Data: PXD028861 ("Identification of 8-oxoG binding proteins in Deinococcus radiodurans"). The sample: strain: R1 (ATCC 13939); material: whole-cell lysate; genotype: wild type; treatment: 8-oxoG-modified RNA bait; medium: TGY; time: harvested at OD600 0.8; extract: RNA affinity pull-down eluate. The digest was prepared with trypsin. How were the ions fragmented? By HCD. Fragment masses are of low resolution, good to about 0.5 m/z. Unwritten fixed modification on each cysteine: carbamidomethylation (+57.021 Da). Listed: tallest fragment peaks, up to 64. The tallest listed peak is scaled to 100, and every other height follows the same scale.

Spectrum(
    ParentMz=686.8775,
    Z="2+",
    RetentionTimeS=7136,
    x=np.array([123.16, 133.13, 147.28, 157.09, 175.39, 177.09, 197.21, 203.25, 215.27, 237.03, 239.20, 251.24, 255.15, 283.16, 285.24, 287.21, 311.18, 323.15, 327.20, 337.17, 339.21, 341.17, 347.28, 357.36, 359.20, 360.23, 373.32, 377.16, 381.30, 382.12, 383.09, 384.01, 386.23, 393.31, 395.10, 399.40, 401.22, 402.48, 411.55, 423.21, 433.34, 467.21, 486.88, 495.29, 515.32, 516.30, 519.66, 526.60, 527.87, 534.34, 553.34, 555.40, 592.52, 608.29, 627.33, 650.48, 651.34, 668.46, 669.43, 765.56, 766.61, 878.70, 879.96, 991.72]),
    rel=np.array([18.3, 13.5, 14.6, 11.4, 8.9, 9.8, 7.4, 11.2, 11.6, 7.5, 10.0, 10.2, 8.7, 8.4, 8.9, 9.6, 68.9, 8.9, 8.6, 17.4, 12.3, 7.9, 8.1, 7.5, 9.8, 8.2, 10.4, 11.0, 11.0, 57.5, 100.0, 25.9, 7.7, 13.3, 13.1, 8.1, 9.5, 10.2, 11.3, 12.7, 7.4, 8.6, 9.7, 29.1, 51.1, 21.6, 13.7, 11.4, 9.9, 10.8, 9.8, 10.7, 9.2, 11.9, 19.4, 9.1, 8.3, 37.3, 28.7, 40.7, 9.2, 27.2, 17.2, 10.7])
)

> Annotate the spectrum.
147.28	y1
347.28	y3
765.56	y7
383.09	y7(2+)
878.70	y8
991.72	y9
311.18	b3
382.12	b4
495.29	b5
608.29	b6
283.16	a3
467.21	a5
766.61	y7 13C

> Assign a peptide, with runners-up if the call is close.
[Gln->pyro-Glu]-QAQALLGFVDTVK (95%)